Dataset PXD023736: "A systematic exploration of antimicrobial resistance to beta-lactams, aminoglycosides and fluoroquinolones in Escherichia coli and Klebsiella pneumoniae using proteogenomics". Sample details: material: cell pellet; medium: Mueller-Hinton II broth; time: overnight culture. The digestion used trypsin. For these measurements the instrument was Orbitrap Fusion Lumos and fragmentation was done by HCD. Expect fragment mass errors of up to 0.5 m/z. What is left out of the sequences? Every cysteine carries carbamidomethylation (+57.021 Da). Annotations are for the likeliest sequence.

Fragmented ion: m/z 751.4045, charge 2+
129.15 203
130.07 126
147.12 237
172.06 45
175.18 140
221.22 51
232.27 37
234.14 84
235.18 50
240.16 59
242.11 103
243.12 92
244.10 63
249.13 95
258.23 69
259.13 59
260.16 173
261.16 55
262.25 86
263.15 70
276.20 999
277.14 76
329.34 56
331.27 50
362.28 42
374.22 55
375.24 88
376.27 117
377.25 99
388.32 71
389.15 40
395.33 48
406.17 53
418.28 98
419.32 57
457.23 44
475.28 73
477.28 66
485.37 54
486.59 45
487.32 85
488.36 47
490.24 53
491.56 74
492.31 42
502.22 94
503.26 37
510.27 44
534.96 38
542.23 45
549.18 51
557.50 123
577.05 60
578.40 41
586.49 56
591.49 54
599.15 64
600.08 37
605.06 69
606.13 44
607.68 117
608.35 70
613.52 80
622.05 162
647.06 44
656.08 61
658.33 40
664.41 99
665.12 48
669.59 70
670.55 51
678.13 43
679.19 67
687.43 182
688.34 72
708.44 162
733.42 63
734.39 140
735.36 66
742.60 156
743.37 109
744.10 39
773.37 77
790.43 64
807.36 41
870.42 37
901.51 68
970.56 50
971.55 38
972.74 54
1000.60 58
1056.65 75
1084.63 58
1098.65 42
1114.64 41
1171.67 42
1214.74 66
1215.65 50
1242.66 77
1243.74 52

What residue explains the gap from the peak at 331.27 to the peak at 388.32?
The residue mass of glycine (G) is 57.02, which matches the gap of 57.05.

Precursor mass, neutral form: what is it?
Using (m/z − 1.00728) × 2, the mass is 1500.794 Da.

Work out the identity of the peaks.
y1-H2O = 129.15; y1 = 147.12; b3-H2O = 242.11; y2 or b3 = 260.16; y3 = 331.27; y4 = 388.32; b4 = 389.15; b5 or y5 = 502.22; y10++ = 557.50; y11++ or b12++ = 622.05; b6 = 658.33; precursor-H2O++ = 742.60; b7 = 773.37; b8 = 901.51; b10 = 1114.64; b11 = 1171.67

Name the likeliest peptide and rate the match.
GSDELRDKVNGALK (near certain, 99%)

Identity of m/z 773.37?
Ion: b7. m/z: 773.37. Corresponds to the first 7 residues (GSDELRD), charge 1+.